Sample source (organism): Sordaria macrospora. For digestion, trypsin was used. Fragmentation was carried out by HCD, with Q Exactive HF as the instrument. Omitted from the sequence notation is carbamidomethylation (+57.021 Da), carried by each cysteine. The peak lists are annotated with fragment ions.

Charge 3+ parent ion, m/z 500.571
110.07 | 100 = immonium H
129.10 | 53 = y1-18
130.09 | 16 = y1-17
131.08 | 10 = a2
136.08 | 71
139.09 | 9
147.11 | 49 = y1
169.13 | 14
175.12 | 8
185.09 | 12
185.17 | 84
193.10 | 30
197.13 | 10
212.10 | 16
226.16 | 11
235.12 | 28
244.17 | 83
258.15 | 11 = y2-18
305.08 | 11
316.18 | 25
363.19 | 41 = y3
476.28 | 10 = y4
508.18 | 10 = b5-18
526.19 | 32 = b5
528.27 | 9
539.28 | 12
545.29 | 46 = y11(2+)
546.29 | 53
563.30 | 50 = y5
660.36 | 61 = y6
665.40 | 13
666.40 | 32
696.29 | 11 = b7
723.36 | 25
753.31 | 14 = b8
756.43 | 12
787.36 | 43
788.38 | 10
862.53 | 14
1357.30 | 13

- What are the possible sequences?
  1. SADHDLGGSPSLSEK (very strong)

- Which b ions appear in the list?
  b5, b7 and b8.

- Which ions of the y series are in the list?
  y1, y3, y4, y5, y6 and y11.